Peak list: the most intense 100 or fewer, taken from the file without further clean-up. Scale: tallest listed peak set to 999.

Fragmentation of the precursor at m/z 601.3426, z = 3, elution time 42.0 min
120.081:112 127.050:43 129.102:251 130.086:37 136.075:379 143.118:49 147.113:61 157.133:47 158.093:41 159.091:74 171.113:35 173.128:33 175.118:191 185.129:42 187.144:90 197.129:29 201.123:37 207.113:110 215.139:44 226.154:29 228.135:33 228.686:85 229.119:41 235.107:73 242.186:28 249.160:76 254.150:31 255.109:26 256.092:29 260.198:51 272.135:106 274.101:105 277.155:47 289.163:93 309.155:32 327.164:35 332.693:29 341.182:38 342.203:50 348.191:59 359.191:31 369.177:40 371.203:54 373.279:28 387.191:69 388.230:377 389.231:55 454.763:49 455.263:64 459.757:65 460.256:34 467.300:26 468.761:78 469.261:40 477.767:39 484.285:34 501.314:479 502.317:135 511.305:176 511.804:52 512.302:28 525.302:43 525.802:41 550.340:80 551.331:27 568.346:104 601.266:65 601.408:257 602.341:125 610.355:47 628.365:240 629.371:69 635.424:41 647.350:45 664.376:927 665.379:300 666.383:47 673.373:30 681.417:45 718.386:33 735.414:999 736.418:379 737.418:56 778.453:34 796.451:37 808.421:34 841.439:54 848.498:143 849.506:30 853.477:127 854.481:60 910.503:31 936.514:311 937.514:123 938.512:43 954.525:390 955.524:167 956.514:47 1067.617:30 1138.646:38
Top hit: GDTIKLPAGTIAYLVNR
How sure: confident
Calculated mass: 1801.0098 Da; Precursor error: -2.1 ppm; Bonds covered: 12 of 16; Order not fixed by the main ion series: G1-T3, K5-L6, P7-A8
Explained peaks: 175.118 y1 | 289.163 y2 | 388.230 y3 | 501.314 y4 | 664.376 y5 | 332.693 y5^2+ | 735.414 y6 | 848.498 y7 | 274.101 b3 | 387.191 b4 | 628.365 b6 | 796.451 b8 | 853.477 b9 | 954.525 b10 | 477.767 b10^2+ | 1067.617 b11 | 1138.646 b12 | 158.093 y1-NH3 | 272.135 y2-NH3 | 371.203 y3-NH3 | 484.285 y4-NH3 | 647.350 y5-NH3 | 718.386 y6-NH3 | 256.092 b3-H2O | 369.177 b4-H2O | 610.355 b6-H2O | 778.453 b8-H2O | 936.514 b10-H2O | 468.761 b10-H2O^2+ | 525.302 b11-H2O^2+ | 359.191 a4 | 157.133 internal-IA-CO | 185.129 internal-IA | 187.144 internal-TI-CO | 197.129 internal-TI-H2O | 207.113 internal-AY-CO | 215.139 internal-TI | 235.107 internal-AY | 242.186 internal-IK | 249.160 internal-YL-CO | 277.155 internal-YL | 327.164 internal-PAGT | 348.191 internal-IAY | 136.075 immonium Y | 389.231 y3 iso1 | 469.261 b10-H2O^2+ iso1 | 502.317 y4 iso1 | 525.802 b11-H2O^2+ iso1 | 629.371 b6 iso1 | 665.379 y5 iso1 | 666.383 y5 iso2 | 736.418 y6 iso1 | 737.418 y6 iso2 | 849.506 y7 iso1 | 854.481 b9 iso1 | 937.514 b10-H2O iso1 | 938.512 b10-H2O iso2 | 955.524 b10 iso1

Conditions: Enzyme used for proteolysis: trypsin. Acquisition details: instrument Q Exactive HF, fragmentation HCD.